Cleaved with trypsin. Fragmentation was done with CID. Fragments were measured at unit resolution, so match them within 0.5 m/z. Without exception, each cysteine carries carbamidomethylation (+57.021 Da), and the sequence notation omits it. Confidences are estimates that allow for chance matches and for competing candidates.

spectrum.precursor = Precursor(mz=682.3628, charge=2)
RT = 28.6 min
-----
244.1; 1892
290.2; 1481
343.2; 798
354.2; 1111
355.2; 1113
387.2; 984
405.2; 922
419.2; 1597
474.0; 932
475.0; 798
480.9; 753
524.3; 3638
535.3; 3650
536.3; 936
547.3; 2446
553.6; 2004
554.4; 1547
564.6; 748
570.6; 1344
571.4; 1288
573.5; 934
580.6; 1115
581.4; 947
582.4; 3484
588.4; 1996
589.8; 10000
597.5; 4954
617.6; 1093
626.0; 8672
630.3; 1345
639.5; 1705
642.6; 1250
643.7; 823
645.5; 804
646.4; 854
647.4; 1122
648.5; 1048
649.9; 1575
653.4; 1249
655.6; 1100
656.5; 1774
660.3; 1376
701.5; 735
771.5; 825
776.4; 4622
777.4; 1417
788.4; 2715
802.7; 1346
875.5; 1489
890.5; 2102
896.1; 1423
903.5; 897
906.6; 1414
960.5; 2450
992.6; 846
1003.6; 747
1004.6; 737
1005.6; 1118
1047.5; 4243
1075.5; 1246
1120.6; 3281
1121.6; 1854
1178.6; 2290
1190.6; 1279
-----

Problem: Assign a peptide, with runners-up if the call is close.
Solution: IGSTDNIKYQPK
P(correct): 99%
Competing matches: none

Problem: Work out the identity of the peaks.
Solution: [(244.1, "y2"), (354.2, "y3-H2O"), (535.3, "y4"), (536.3, "y4 iso1"), (588.4, "b6"), (597.5, "y10²⁺"), (626.0, "y11²⁺"), (645.5, "y5-H2O"), (701.5, "b7"), (776.4, "y6"), (777.4, "y6 iso1"), (890.5, "y7"), (992.6, "b9"), (1005.6, "y8"), (1120.6, "b10"), (1121.6, "b10 iso1")]

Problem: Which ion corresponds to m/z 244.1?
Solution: The signal at m/z 244.1 corresponds to y2, namely the last 2 residues (PK), charge 1+.

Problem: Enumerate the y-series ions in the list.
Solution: y2, y4, y6, y7, y8, y10 and y11.

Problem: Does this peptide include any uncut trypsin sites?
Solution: Count: 1. Location: after K8.

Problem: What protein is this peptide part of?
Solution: Microtubule-associated protein 2 (Map2, P20357, Mus musculus), residues 1678 to 1689 (shared; other genes: 1).